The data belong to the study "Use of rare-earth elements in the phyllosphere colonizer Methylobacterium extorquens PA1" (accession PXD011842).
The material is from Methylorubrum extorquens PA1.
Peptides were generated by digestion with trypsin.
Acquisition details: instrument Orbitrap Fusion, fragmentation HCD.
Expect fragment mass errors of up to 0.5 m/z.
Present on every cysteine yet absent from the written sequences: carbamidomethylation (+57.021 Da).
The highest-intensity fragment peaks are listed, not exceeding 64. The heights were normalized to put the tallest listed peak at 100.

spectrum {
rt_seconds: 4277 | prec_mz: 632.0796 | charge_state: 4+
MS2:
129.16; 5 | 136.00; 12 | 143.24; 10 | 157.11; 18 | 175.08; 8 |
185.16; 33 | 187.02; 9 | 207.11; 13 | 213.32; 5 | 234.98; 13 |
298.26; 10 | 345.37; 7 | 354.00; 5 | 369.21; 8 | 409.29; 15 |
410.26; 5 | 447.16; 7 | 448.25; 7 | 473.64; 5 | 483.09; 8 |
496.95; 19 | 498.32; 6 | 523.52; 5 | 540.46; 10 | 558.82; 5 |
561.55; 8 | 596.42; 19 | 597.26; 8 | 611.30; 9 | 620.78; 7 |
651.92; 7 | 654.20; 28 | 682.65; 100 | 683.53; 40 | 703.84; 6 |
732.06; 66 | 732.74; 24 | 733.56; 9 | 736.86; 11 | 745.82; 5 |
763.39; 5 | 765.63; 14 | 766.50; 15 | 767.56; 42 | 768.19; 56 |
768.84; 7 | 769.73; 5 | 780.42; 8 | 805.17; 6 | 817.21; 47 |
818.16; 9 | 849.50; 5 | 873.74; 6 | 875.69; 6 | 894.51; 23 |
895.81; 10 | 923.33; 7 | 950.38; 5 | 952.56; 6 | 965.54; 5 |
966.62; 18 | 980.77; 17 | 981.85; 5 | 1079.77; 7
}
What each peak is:
ion	m/z
immonium Y	136.00
y(1)	175.08
a(2)	207.11
b(2)	234.98
y(3)	409.29
y(3) isotope	410.26
b(10)++	496.95
y(12)++	682.65
y(13)++	732.06
y(14)++	767.56
b(8)	780.42
y(15)++	817.21
y(16)++	873.74
y(17)++	923.33
First choice: AYATCGGVLVAVGDVERGELVPHR (prob. 0.99)
Modified residues: only the fixed ones | Chemical formula: C109H177N33O34S | Backbone bonds with an ion: 9 of 23 | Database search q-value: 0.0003 | Organism: Methylorubrum extorquens | Measured neutral mass: 2524.289 Da | Order not shown by the fragments: A1-Y2, A3-G7, G13-V21, P22-H23